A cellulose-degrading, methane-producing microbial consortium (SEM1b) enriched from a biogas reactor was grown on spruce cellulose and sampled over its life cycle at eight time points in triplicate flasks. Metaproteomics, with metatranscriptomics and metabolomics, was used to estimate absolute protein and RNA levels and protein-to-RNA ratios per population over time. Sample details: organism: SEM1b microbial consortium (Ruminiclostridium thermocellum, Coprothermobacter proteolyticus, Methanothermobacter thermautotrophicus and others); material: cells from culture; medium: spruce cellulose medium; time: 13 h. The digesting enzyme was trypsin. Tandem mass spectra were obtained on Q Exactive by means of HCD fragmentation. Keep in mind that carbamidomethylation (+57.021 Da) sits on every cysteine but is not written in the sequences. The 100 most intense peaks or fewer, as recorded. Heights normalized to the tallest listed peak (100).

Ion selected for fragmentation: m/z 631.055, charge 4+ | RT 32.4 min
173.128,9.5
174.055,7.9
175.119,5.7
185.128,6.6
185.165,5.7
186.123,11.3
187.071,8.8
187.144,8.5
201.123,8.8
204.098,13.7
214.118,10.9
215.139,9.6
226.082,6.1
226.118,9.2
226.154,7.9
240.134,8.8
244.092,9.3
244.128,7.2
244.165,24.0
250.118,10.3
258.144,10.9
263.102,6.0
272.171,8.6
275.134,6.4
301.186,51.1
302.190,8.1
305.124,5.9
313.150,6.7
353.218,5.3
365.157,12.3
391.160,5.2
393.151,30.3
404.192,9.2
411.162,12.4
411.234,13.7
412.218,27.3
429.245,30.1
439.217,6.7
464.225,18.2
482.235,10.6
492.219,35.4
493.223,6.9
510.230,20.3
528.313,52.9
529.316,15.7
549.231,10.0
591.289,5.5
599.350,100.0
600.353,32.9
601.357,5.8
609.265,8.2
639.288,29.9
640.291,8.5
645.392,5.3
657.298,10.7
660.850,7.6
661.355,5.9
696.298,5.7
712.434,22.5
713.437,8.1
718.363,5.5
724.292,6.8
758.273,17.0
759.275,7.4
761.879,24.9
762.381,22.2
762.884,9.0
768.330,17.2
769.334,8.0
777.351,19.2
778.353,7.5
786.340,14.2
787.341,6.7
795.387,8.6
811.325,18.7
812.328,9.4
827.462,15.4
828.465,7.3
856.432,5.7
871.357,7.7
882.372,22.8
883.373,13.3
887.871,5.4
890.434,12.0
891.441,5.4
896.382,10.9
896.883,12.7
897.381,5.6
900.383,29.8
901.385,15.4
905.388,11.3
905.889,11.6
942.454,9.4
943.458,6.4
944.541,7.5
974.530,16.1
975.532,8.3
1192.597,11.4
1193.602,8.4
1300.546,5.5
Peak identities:
internal IA: 185.13
internal NV-CO: 186.12
b(2): 187.07
internal NV: 214.12
internal EN-H2O: 226.08
y(2)-H2O: 226.15
internal EN: 244.09
internal DK: 244.13
y(2): 244.17
internal FD: 263.10
y(3): 301.19
y(3) M+1: 302.19
internal FEN: 391.16
b(4)-H2O: 393.15
b(4): 411.16
y(4)-H2O: 411.23
y(4)-NH3: 412.22
y(4): 429.25
a(5): 482.24
b(5)-H2O: 492.22
b(5)-H2O M+1: 493.22
b(5): 510.23
y(5): 528.31
y(5) M+1: 529.32
internal SDKW(+31.99): 549.23
y(6): 599.35
y(6) M+1: 600.35
y(6) M+2: 601.36
internal DKW(+31.99)F: 609.27
b(6)-H2O: 639.29
b(6)-H2O M+1: 640.29
b(6): 657.30
y(11)²⁺: 660.85
y(11)²⁺ M+1: 661.36
y(7): 712.43
y(7) M+1: 713.44
y(12)²⁺: 718.36
y(13)²⁺: 761.88
y(13)²⁺ M+1: 762.38
y(13)²⁺ M+2: 762.88
b(7)-H2O: 768.33
b(7)-H2O M+1: 769.33
b(7): 786.34
b(7) M+1: 787.34
y(8): 827.46
y(8) M+1: 828.47
b(8)-H2O: 882.37
b(8)-H2O M+1: 883.37
b(15)-H2O²⁺: 896.38
b(15)-H2O²⁺ M+1: 896.88
b(15)-H2O²⁺ M+2: 897.38
b(8): 900.38
b(8) M+1: 901.39
b(15)²⁺: 905.39
b(15)²⁺ M+1: 905.89
y(9): 974.53
y(9) M+1: 975.53
y(10): 1192.60
y(10) M+1: 1193.60
Candidate: EGSHVFENVSDKW(+31.99)FDIAVQGPK (confidence 90%)
Mods: dioxidation on W13
Elemental formula: C113H165N29O37
Theoretical neutral mass: 2520.1921 Da
Intensity explained: 73%
Organism: Coprothermobacter proteolyticus
Precursor neutral mass: 2520.191 Da